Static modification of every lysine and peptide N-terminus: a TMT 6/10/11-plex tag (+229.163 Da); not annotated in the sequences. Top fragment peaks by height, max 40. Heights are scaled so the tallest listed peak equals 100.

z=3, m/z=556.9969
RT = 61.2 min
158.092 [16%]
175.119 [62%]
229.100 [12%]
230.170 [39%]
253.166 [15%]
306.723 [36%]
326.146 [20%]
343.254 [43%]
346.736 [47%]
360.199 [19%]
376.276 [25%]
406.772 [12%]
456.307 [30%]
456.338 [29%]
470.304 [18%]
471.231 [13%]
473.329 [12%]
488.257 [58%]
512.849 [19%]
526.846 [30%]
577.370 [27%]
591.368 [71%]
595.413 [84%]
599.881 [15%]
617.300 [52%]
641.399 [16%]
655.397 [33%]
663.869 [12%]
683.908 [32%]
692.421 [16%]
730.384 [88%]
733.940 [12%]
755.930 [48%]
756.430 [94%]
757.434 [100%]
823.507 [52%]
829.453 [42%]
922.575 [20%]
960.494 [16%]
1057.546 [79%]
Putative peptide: LIRPMVLEQGQR - 99%
Chemical formula: C70[13C]4H130N21[15N]O19S
Monoisotopic mass: 1667.9708 Da
Bond coverage: 11 of 11
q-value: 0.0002
Measured neutral mass: 1667.969 Da
Order taken from the database: none
Assignments: {"175.119": "y1", "360.199": "y3", "488.257": "y4", "617.300": "y5", "730.384": "y6", "829.453": "y7", "960.494": "y8", "1057.546": "y9", "663.869": "y11++", "343.254": "b1", "456.338": "b2", "306.723": "b3++", "470.304": "b6++", "526.846": "b7++", "591.368": "b8++", "655.397": "b9++", "683.908": "b10++", "158.092": "y1-NH3", "471.231": "y4-NH3", "595.413": "b3-NH3", "346.736": "b4-NH3++", "823.507": "b5-NH3", "922.575": "b6-NH3", "229.100": "int. PM", "230.170": "tag ion"}

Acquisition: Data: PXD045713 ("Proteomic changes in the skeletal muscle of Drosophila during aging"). The sample material stems from Drosophila melanogaster. Experimental condition: run type: fraction series; strain: w1118; material: thorax (skeletal muscle), male; mixed conditions: age 1 week and 8 weeks; fraction: 10. enzyme=trypsin. Fragmentation by HCD; spectra measured on Orbitrap Fusion.